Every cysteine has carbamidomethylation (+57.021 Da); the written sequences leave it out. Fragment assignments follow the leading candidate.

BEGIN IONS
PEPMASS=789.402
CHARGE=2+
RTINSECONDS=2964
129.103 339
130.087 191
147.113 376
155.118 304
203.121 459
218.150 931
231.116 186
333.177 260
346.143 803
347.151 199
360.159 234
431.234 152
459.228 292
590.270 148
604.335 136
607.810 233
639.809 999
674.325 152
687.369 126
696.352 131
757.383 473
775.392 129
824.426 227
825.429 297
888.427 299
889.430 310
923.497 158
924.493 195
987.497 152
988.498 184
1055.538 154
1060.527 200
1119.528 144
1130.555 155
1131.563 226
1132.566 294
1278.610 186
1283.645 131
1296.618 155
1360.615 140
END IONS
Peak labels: 607.810 -> y14-64^2, 639.809 -> y14^2, 696.352 -> y15^2, 924.493 -> b11-18, 1278.610 -> y14
What it could be:
* VSLPGGSGSSLM[Oxidation]GTGVR (prob. 60%)
* TSSRPNVVM[Oxidation]AATAEK (prob. 15%)
The fragments do not clearly separate these candidates.
Measured neutral mass: 1576.789 Da

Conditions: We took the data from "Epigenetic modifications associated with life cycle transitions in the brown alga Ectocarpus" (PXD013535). The biological material was derived from Ectocarpus siliculosus. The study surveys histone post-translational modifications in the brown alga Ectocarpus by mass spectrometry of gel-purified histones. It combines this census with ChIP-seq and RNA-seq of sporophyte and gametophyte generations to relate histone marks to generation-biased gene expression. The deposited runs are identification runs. The protein sample was treated with trypsin for digestion. Precursors were fragmented using HCD; instrument: Q Exactive HF-X.